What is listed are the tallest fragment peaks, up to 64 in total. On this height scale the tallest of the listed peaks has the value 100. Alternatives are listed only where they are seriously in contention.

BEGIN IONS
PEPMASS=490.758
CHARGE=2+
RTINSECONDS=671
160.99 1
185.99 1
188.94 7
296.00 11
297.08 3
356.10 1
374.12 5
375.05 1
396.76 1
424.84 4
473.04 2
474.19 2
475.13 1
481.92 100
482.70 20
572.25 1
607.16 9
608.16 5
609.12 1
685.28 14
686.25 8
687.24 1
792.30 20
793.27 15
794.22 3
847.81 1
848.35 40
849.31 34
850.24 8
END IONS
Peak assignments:
m/z 296.00: y2
m/z 607.16: y5
m/z 792.30: y7
m/z 188.94: b2
m/z 374.12: b4
m/z 572.25: b6
m/z 685.28: b7
m/z 848.35: b8
m/z 424.84: b8++
m/z 356.10: b4-H2O
m/z 160.99: a2
m/z 481.92: prec-H2O++
m/z 375.05: b4 isotope
m/z 608.16: y5 isotope
m/z 686.25: b7 isotope
Top hit: STGKPTLYN, probability 98%
Chemical formula: C43H69N11O15 | Monoisotopic mass: 979.4975 Da | Matched intensity: 71% | Cleavages seen: 5 of 8 | Order not fixed by the main ion series: S1-T2, G3-K4, P5-T6

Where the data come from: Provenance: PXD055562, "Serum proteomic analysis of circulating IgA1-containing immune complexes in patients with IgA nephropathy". Biological source: Homo sapiens. The protease here was trypsin. Spectra from LTQ Orbitrap Velos. Expect fragment mass errors of up to 0.5 m/z.